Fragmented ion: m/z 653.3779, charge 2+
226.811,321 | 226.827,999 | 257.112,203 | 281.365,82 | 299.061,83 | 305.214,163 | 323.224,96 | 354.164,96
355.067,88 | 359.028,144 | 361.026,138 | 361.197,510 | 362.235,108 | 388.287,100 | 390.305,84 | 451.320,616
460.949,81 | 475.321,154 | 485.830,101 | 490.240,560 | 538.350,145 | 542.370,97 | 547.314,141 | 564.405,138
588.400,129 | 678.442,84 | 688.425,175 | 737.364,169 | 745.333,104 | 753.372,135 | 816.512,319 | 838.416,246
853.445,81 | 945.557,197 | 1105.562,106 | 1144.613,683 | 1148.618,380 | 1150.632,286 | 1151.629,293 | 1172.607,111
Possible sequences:
1. (+304.21)-GLLLDEWR: 99%
Mods: a TMTpro tag on the N-terminus
Calculated monoisotopic mass: 1304.7413 Da
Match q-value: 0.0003
Peaks accounted for:
| m/z | ion |
|---|---|
| 361.197 | y2 |
| 490.240 | y3 |
| 362.235 | b1 |
| 475.321 | b2 |
| 588.400 | b3 |
| 816.512 | b5 |
| 945.557 | b6 |
| 305.214 | cleaved tag |

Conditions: Digestion enzyme: trypsin. MS instrument: Orbitrap Fusion Lumos.